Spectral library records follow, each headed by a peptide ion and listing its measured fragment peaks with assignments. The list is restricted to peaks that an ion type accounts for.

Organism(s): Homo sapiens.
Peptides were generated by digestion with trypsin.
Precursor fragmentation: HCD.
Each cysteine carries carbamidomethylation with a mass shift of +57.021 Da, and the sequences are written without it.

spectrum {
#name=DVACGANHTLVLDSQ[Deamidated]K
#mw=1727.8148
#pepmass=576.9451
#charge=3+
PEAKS
• 147.11(112) y1
• 187.11(999) a2
• 215.10(318) b2
• 232.07(58) int. AC
• 258.14(49) a3
• 286.14(60) b3
• 289.10(59) int. ACG
• 363.19(162) y3
• 478.21(96) y4
• 591.30(126) y5
• 633.33(48) y12-H2O^2+
• 633.82(71) y12-NH3^2+
• 642.33(266) y12^2+
• 690.37(99) y6
• 713.84(107) y13-NH3^2+
• 722.35(250) y13^2+
• 748.86(93) y14-H2O^2+
• 749.36(125) y14-NH3^2+
• 757.87(631) y14^2+
• 803.45(99) y7
• 904.50(157) y8
• 1041.56(70) y9
• 1155.59(47) y10
}
Match confidence: 99%